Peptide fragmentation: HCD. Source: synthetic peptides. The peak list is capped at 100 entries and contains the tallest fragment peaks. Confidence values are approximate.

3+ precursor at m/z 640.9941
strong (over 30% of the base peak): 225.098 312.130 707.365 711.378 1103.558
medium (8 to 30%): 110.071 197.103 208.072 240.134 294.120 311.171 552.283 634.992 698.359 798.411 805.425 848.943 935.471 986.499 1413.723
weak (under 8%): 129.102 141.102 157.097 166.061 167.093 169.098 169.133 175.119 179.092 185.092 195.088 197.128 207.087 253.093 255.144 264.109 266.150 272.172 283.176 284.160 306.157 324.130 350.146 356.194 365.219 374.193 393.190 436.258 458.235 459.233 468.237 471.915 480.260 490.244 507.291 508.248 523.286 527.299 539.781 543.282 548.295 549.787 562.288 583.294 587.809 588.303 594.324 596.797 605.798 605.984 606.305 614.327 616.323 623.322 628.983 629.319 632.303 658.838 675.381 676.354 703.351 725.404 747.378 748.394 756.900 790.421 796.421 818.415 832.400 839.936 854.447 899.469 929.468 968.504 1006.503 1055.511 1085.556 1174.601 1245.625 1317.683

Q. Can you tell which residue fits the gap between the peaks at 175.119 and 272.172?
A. With a residue mass of 97.053, proline (P) matches the gap of 97.053.

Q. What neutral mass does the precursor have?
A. Applying (m/z − 1.00728) × 3 yields 1919.960 Da.

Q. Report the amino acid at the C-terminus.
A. That is arginine (R).

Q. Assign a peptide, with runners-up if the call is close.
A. {"SHSPVPAAAPAHSPSPASPR": "99%"}

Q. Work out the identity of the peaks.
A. 110.07 = immonium H, 141.10 = PA-CO internal, 157.10 = SP-CO internal, 169.10 = PA internal, 169.13 = PV-CO internal, 175.12 = y_1, 185.09 = SP internal, 197.10 = a_2, 197.13 = PV internal, 207.09 = b_2-H2O, 225.10 = b_2, 240.13 = PAA internal, 255.14 = y_2-NH3, 266.15 = SPV-H2O internal, 272.17 = y_2, 284.16 = SPV internal, 294.12 = b_3-H2O, 306.16 = PAH internal, 311.17 = PAAA internal, 312.13 = b_3, 356.19 = y_7²⁺, 365.22 = PVPA internal, 374.19 = b_8²⁺, 393.19 = PAHS internal, 436.26 = PVPAA internal, 458.24 = b_10²⁺, 459.23 = y_9-H2O²⁺, 468.24 = y_9²⁺, 480.26 = a_5, 490.24 = b_5-H2O, 507.29 = PVPAAA internal, 508.25 = b_5, 527.30 = y_5, 543.28 = y_11-H2O²⁺, 552.28 = y_11²⁺, 562.29 = b_12²⁺, 587.81 = y_12²⁺, 596.80 = b_13-H2O²⁺, 605.80 = b_13²⁺, 606.31 = b_13²⁺ isotope, 614.33 = y_6, 623.32 = y_13²⁺, 634.99 = parent-H2O³⁺, 658.84 = y_14²⁺, 698.36 = y_15-H2O²⁺, 707.37 = y_15²⁺, 711.38 = y_7, 747.38 = b_8, 748.39 = y_16-NH3²⁺, 756.90 = y_16²⁺, 790.42 = a_9, 796.42 = y_17-H2O²⁺, 798.41 = y_8, 805.43 = y_17²⁺, 818.42 = b_9, 839.94 = y_18-H2O²⁺, 848.94 = y_18²⁺, 935.47 = y_9, 968.50 = b_11-H2O, 986.50 = b_11, 1006.50 = y_10, 1085.56 = y_11-H2O, 1103.56 = y_11, 1174.60 = y_12, 1245.63 = y_13, 1413.72 = y_15

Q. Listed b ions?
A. b2, b3, b5, b8, b9, b10, b11, b12 and b13.

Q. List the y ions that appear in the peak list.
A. y1, y2, y5, y6, y7, y8, y9, y10, y11, y12, y13, y14, y15, y16, y17 and y18.